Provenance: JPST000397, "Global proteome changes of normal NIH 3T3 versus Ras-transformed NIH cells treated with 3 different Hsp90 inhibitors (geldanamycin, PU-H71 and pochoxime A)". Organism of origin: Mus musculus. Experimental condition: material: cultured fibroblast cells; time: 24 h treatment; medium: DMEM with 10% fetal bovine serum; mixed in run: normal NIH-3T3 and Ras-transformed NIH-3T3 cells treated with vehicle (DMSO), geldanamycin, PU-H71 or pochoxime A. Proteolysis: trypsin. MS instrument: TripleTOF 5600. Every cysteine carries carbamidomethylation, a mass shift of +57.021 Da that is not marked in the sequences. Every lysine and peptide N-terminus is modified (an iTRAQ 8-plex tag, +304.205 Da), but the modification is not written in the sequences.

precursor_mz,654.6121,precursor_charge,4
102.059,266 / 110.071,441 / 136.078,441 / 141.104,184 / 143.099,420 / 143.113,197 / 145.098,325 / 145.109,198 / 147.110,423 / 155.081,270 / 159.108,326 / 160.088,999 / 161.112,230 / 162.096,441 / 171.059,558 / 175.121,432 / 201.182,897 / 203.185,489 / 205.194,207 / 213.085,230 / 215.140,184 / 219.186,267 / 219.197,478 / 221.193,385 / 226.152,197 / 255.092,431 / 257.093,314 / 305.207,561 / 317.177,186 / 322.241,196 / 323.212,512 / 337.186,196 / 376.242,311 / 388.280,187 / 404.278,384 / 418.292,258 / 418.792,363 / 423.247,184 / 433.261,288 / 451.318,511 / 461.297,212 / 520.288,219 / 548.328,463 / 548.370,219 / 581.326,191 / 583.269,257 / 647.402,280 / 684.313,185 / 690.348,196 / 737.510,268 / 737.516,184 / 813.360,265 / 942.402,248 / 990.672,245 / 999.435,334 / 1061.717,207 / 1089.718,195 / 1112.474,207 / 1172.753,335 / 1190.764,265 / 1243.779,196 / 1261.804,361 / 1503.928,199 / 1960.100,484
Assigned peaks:
* 175.121 = y1 +R
* 583.269 = y4 +CTF
* 684.313 = y5 +T
* 813.360 = y6 +E
* 942.402 = y7 +E
* 999.435 = y8 +G
* 737.510 = b1 +K
* 418.792 = b2++ +V
* 990.672 = b4 +PG
* 1089.718 = b5 +V
* 1190.764 = b6 +T
* 1261.804 = b7 +A
* 1503.928 = b9 +IE
* 1172.753 = b6-H2O
* 1243.779 = b7-H2O
What it could be:
#1 KVPGVTAIELGEETCTFR | near certain
Modifications: only the fixed ones; Formula: C101[13C]14H191N29[15N]2O35S; Monoisotopic mass: 2614.4250 Da; Precursor mass error: -2.2 ppm; Intensity explained: 20%; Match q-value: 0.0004; Taxon: Mus musculus; Observed mass: 2614.419 Da